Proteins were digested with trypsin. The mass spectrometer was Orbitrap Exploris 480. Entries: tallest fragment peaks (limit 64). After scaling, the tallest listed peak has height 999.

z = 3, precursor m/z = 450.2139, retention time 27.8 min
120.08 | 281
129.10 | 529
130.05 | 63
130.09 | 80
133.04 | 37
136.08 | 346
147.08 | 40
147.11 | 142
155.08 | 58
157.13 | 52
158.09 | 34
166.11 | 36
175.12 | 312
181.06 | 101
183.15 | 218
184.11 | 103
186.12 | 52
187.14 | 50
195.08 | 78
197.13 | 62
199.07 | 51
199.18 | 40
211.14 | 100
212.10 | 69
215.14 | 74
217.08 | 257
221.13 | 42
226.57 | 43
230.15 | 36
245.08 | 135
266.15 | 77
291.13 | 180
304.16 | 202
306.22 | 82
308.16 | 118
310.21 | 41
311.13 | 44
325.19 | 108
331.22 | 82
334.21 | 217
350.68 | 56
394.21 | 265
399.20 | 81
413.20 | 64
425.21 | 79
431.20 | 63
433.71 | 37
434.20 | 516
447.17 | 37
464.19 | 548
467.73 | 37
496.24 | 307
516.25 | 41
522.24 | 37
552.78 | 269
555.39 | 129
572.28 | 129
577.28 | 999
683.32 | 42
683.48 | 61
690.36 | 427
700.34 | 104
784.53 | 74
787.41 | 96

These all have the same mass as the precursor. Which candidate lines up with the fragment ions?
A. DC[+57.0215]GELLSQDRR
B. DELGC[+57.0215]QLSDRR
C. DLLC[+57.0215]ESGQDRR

The answer is B. The number of matched b and y ions is 3 for A, 7 for B and 3 for C.

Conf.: 99%
Interpreted peaks:
133.04 immonium C(cam)
158.09 y1-NH3
166.11 y2++
175.12 y1
217.08 a2
245.08 b2
331.22 y2
467.73 y7++
496.24 y8++
516.25 y4-NH3
552.78 y9++